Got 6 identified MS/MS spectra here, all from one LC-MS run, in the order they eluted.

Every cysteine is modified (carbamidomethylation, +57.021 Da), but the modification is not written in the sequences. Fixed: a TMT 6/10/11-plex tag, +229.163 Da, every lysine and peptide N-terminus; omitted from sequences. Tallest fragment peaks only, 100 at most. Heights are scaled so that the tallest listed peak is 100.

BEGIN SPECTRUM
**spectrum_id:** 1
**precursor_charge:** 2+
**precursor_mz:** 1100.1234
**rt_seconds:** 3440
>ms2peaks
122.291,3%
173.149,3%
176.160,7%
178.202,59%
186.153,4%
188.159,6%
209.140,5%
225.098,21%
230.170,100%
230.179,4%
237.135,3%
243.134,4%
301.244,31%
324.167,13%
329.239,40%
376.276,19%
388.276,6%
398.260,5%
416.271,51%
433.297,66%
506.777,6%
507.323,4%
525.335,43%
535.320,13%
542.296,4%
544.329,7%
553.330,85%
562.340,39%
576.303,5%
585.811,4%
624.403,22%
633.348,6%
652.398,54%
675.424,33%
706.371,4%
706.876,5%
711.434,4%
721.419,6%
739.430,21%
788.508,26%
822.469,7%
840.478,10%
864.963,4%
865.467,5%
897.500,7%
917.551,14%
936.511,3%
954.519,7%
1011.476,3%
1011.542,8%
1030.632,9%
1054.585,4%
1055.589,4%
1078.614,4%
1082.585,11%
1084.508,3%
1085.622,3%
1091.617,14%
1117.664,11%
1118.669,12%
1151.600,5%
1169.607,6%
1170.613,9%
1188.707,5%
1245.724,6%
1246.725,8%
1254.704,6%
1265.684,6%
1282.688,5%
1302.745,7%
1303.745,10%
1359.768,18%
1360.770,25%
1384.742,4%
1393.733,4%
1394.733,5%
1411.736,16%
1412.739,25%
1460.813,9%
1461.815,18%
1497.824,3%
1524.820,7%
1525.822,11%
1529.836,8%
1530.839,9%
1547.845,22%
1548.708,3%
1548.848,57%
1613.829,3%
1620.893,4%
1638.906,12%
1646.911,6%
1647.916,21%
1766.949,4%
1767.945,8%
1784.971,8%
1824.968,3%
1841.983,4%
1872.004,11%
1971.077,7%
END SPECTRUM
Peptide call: VSHVSTGGGASLELLEGK
ID confidence: firm
Also possible: none close
Share of listed intensity explained: 79%; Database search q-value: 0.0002
Fragment matches: [(376.276, "y1"), (433.297, "y2"), (562.340, "y3"), (675.424, "y4"), (788.508, "y5"), (917.551, "y6"), (1030.632, "y7"), (1117.664, "y8"), (1188.707, "y9"), (1245.724, "y10"), (1302.745, "y11"), (1359.768, "y12"), (1460.813, "y13"), (1547.845, "y14"), (1646.911, "y15"), (329.239, "b1"), (416.271, "b2"), (553.330, "b3"), (652.398, "b4"), (739.430, "b5"), (840.478, "b6"), (897.500, "b7"), (954.519, "b8"), (1011.542, "b9"), (1082.585, "b10"), (1169.607, "b11"), (1282.688, "b12"), (1411.736, "b13"), (706.371, "b13²⁺"), (1524.820, "b14"), (1766.949, "b16"), (544.329, "y3-H2O"), (1529.836, "y14-H2O"), (398.260, "b2-H2O"), (535.320, "b3-H2O"), (721.419, "b5-H2O"), (822.469, "b6-H2O"), (936.511, "b8-H2O"), (1151.600, "b11-H2O"), (576.303, "b11-H2O²⁺"), (1393.733, "b13-H2O"), (301.244, "a1"), (388.276, "a2"), (525.335, "a3"), (624.403, "a4"), (711.434, "a5"), (1054.585, "a10"), (1254.704, "a12"), (1091.617, "parent-NH3²⁺"), (209.140, "internal HV-CO"), (225.098, "internal SH"), (237.135, "internal HV"), (243.134, "internal LE"), (324.167, "internal SHV"), (230.170, "intact tag"), (706.876, "b13²⁺ isotope"), (1055.589, "a10 isotope"), (1118.669, "y8 isotope"), (1170.613, "b11 isotope"), (1246.725, "y10 isotope"), (1303.745, "y11 isotope"), (1360.770, "y12 isotope"), (1394.733, "b13-H2O isotope"), (1412.739, "b13 isotope"), (1525.822, "b14 isotope"), (1530.839, "y14-H2O isotope"), (1767.945, "b16 isotope")]

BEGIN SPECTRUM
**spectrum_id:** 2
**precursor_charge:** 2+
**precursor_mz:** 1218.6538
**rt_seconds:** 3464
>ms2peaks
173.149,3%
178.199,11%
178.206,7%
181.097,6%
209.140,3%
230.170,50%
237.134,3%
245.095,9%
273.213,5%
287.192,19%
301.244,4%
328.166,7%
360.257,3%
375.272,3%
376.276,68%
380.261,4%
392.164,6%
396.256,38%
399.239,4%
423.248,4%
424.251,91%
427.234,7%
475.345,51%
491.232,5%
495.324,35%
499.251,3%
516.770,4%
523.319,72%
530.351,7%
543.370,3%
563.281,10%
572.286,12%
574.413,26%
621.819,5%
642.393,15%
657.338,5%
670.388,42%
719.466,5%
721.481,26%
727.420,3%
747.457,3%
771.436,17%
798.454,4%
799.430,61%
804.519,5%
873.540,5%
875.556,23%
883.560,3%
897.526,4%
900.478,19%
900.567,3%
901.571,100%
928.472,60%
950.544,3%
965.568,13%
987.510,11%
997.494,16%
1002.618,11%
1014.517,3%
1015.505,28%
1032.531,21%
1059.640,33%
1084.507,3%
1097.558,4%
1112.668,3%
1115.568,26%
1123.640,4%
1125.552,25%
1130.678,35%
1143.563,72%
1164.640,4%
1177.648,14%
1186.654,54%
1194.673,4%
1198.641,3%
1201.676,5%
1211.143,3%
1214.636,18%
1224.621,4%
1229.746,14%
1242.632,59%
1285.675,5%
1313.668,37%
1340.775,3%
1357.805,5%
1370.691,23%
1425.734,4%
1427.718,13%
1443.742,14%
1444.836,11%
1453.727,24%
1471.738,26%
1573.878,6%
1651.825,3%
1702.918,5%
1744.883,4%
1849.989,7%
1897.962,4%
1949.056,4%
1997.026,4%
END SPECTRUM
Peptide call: GHVFEESQVAGTPM[+15.9949]FVVK
ID confidence: firm
Also possible: none close
Share of listed intensity explained: 86%; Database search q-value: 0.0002
Fragment matches: [(376.276, "y1"), (475.345, "y2"), (574.413, "y3"), (721.481, "y4"), (965.568, "y6"), (1123.640, "y8"), (1194.673, "y9"), (287.192, "b1"), (424.251, "b2"), (523.319, "b3"), (670.388, "b4"), (799.430, "b5"), (928.472, "b6"), (1015.505, "b7"), (1143.563, "b8"), (1242.632, "b9"), (621.819, "b9²⁺"), (1313.668, "b10"), (657.338, "b10²⁺"), (1370.691, "b11"), (1471.738, "b12"), (804.519, "y5-CH4SO"), (901.571, "y6-CH4SO"), (1002.618, "y7-CH4SO"), (1059.640, "y8-CH4SO"), (1130.678, "y9-CH4SO"), (1177.648, "y9-NH3"), (1229.746, "y10-CH4SO"), (1357.805, "y11-CH4SO"), (1444.836, "y12-CH4SO"), (1573.878, "y13-CH4SO"), (1702.918, "y14-CH4SO"), (1849.989, "y15-CH4SO"), (1949.056, "y16-CH4SO"), (997.494, "b7-H2O"), (1125.552, "b8-H2O"), (1224.621, "b9-H2O"), (1453.727, "b12-H2O"), (1651.825, "b14-CH4SO"), (1897.962, "b16-CH4SO"), (1997.026, "b17-CH4SO"), (396.256, "a2"), (495.324, "a3"), (642.393, "a4"), (771.436, "a5"), (900.478, "a6"), (987.510, "a7"), (1115.568, "a8"), (1214.636, "a9"), (1285.675, "a10"), (1443.742, "a12"), (1186.654, "parent-CH4SO²⁺"), (209.140, "internal HV-CO"), (237.134, "internal HV"), (245.095, "internal PM[+15.9949]"), (392.164, "internal PM[+15.9949]F"), (491.232, "internal PM[+15.9949]FV"), (230.170, "intact tag")]

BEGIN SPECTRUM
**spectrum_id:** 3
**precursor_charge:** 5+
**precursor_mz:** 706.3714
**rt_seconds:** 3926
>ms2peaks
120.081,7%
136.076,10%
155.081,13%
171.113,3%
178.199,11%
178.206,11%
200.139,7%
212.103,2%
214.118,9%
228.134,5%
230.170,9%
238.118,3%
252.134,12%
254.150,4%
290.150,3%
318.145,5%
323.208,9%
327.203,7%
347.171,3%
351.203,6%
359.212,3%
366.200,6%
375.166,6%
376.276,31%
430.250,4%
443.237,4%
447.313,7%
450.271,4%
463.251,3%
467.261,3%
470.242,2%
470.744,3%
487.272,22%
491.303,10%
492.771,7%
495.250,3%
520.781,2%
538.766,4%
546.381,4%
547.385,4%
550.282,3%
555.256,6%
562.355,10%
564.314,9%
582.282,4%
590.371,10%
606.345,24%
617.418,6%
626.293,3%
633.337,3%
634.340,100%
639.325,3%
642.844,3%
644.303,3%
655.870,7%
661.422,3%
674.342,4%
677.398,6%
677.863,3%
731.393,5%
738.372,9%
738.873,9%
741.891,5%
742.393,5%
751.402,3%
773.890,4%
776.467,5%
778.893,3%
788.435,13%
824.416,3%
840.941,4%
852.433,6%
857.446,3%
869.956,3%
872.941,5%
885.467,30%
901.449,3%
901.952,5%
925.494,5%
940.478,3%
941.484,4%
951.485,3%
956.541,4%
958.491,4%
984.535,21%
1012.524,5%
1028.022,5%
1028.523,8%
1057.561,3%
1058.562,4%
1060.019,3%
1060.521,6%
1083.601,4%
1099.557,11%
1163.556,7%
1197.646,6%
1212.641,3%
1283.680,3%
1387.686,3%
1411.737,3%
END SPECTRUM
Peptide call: EAGFPPGVVNIVPGYGPTAGAAISSHM[+15.9949]DVDK
ID confidence: firm
Also possible: none close
Share of listed intensity explained: 75%; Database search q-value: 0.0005
Fragment matches: [(376.276, "y1"), (491.303, "y2"), (590.371, "y3"), (852.433, "y5"), (495.250, "y6²⁺"), (538.766, "y7²⁺"), (1163.556, "y8"), (582.282, "y8²⁺"), (674.342, "y10²⁺"), (738.372, "y12²⁺"), (773.890, "y13²⁺"), (824.416, "y14²⁺"), (872.941, "y15²⁺"), (901.449, "y16²⁺"), (1060.019, "y19²⁺"), (359.212, "b1"), (430.250, "b2"), (487.272, "b3"), (634.340, "b4"), (731.393, "b5"), (885.467, "b7"), (984.535, "b8"), (1083.601, "b9"), (1197.646, "b10"), (788.435, "y5-CH4SO"), (925.494, "y6-CH4SO"), (463.251, "y6-CH4SO²⁺"), (1012.524, "y7-CH4SO"), (1099.557, "y8-CH4SO"), (550.282, "y8-CH4SO²⁺"), (1212.641, "y9-CH4SO"), (1283.680, "y10-CH4SO"), (1411.737, "y12-CH4SO"), (741.891, "y13-CH4SO²⁺"), (840.941, "y15-CH4SO²⁺"), (1028.022, "y19-CH4SO²⁺"), (606.345, "a4"), (956.541, "a8"), (155.081, "internal PG"), (200.139, "internal NI-CO"), (214.118, "internal VN"), (228.134, "internal NI"), (252.134, "internal PPG"), (254.150, "internal PGV"), (318.145, "internal PGY"), (327.203, "internal VNI"), (351.203, "internal PPGV"), (375.166, "internal PGYG"), (450.271, "internal PPGVV"), (467.261, "internal PGVVN"), (564.314, "internal PPGVVN"), (120.081, "immonium F"), (136.076, "immonium Y"), (230.170, "intact tag"), (738.873, "y12²⁺ isotope"), (742.393, "y13-CH4SO²⁺ isotope"), (901.952, "y16²⁺ isotope"), (1028.523, "y19-CH4SO²⁺ isotope"), (1060.521, "y19²⁺ isotope")]

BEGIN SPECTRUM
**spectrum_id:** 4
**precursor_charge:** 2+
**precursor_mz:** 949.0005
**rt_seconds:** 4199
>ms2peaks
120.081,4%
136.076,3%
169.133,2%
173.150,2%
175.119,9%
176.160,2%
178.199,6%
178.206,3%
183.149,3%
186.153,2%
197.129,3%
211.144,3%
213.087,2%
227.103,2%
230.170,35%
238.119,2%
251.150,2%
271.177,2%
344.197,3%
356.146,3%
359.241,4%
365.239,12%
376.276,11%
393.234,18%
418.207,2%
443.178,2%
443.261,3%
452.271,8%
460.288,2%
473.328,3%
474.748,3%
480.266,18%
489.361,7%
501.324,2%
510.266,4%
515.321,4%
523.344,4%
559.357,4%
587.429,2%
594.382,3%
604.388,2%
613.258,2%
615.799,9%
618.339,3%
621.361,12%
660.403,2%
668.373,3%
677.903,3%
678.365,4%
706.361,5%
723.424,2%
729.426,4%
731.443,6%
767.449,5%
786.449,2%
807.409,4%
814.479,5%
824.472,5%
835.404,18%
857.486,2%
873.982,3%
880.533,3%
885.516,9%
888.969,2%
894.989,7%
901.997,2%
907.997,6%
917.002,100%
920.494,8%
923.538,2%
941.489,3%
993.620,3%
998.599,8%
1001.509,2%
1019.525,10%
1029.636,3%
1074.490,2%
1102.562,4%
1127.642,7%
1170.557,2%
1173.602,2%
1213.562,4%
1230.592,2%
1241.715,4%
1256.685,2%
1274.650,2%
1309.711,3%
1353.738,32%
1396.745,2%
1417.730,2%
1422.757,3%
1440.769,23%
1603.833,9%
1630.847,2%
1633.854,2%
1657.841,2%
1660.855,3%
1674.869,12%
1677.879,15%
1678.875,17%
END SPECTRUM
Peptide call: YSPEEIAM[+15.9949]ATVTALR
ID confidence: firm
Also possible: none close
Share of listed intensity explained: 59%; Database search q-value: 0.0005
Fragment matches: [(175.119, "y1"), (359.241, "y3"), (460.288, "y4"), (559.357, "y5"), (660.403, "y6"), (731.443, "y7"), (1417.730, "y13"), (393.234, "b1"), (480.266, "b2"), (706.361, "b4"), (835.404, "b5"), (1019.525, "b7"), (271.177, "y2-NH3"), (443.261, "y4-NH3"), (814.479, "y8-CH4SO"), (885.516, "y9-CH4SO"), (998.599, "y10-CH4SO"), (1127.642, "y11-CH4SO"), (1256.685, "y12-CH4SO"), (1353.738, "y13-CH4SO"), (1440.769, "y14-CH4SO"), (1001.509, "b7-H2O"), (1102.562, "b8-CH4SO"), (1173.602, "b9-CH4SO"), (1274.650, "b10-CH4SO"), (365.239, "a1"), (452.271, "a2"), (678.365, "a4"), (807.409, "a5"), (917.002, "parent-CH4SO²⁺"), (356.146, "internal PEE"), (443.178, "internal SPEE"), (136.076, "immonium Y"), (230.170, "intact tag")]

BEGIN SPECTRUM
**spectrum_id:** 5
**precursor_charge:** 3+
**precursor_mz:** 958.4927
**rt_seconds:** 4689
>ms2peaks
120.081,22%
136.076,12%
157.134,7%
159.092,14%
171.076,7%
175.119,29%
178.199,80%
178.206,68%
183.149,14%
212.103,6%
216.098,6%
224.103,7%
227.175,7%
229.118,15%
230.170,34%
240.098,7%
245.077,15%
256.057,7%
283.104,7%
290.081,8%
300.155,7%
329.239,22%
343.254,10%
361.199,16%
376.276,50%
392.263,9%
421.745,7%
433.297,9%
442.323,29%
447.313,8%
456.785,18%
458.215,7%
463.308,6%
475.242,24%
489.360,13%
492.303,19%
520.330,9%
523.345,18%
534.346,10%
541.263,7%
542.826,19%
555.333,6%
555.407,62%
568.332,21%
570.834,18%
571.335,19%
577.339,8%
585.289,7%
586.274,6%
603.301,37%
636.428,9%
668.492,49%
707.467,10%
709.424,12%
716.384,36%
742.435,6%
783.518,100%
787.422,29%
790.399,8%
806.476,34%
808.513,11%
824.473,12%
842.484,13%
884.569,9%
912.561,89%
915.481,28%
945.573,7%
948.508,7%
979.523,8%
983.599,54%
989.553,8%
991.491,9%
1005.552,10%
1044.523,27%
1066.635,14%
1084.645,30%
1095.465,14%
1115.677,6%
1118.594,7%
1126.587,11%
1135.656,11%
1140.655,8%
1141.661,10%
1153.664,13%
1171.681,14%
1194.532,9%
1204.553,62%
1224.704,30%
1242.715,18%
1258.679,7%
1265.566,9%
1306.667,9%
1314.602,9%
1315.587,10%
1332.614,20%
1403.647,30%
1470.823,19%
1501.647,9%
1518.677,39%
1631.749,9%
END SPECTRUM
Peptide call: VLILDEATSALDAQCEQALQNWR
ID confidence: firm
Also possible: none close
Share of listed intensity explained: 58%; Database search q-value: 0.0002
Fragment matches: [(175.119, "y1"), (361.199, "y2"), (475.242, "y3"), (603.301, "y4"), (716.384, "y5"), (787.422, "y6"), (915.481, "y7"), (1044.523, "y8"), (1204.553, "y9"), (1332.614, "y10"), (1403.647, "y11"), (1518.677, "y12"), (1631.749, "y13"), (329.239, "b1"), (442.323, "b2"), (555.407, "b3"), (668.492, "b4"), (783.518, "b5"), (912.561, "b6"), (983.599, "b7"), (1084.645, "b8"), (1171.681, "b9"), (1242.715, "b10"), (1470.823, "b12"), (458.215, "y3-NH3"), (585.289, "y4-H2O"), (586.274, "y4-NH3"), (1314.602, "y10-H2O"), (1315.587, "y10-NH3"), (1501.647, "y12-NH3"), (1066.635, "b8-H2O"), (1153.664, "b9-H2O"), (1224.704, "b10-H2O"), (884.569, "a6"), (227.175, "internal LI"), (229.118, "internal LD"), (245.077, "internal DE"), (290.081, "internal CE"), (300.155, "internal ALD"), (159.092, "immonium W"), (230.170, "intact tag")]

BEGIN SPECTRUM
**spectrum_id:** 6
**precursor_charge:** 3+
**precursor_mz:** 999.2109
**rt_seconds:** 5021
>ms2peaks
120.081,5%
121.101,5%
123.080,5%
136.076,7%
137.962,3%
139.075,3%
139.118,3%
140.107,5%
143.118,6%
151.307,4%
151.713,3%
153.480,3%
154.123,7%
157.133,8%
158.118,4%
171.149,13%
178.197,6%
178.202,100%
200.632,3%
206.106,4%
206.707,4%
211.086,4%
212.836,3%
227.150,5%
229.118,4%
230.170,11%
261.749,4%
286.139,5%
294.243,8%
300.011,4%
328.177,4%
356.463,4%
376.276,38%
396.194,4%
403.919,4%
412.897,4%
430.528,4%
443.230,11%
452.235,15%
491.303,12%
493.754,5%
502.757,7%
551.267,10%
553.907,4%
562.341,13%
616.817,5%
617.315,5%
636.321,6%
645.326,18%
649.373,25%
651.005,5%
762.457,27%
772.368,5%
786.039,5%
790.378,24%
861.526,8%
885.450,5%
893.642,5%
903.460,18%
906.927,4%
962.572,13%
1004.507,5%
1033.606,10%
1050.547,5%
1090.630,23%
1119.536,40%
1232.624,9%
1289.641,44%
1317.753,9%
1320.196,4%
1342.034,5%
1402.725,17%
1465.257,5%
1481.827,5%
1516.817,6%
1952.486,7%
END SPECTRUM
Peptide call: EDTNTITDLGILYGGIGATVISADK
ID confidence: firm
Also possible: none close
Share of listed intensity explained: 49%; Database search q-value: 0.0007
Fragment matches: [(376.276, "y1"), (491.303, "y2"), (562.341, "y3"), (649.373, "y4"), (762.457, "y5"), (861.526, "y6"), (962.572, "y7"), (1033.606, "y8"), (1090.630, "y9"), (1317.753, "y12"), (790.378, "b5"), (903.460, "b6"), (1004.507, "b7"), (1119.536, "b8"), (1232.624, "b9"), (1289.641, "b10"), (1402.725, "b11"), (772.368, "b5-H2O"), (885.450, "b6-H2O"), (229.118, "internal DL"), (286.139, "internal DLG"), (136.076, "immonium Y"), (230.170, "intact tag")]

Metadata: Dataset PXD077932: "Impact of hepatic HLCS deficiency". Sample: Mus musculus. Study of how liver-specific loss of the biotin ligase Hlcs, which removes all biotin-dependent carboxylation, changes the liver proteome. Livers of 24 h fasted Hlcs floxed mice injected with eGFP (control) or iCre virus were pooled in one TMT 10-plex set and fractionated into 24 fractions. Liver lysed in 8 M urea/TEAB, digested with LysC and trypsin, TMT 10-plex labelled, basic pH reverse-phase fractionation into 24 fractions, each run 2 h on Easy nLC 1200 with Orbitrap Fusion Lumos, HCD MS2. Sample details: run type: fraction series; material: liver; genotype: Hlcs floxed; time: 24 h fasted; tmt mix: eGFP-injected control and iCre-injected Hlcs liver knockout; fraction: 5. Proteins were subjected to digestion with trypsin. Peptides were fragmented with HCD and the spectra were recorded on Orbitrap Fusion Lumos.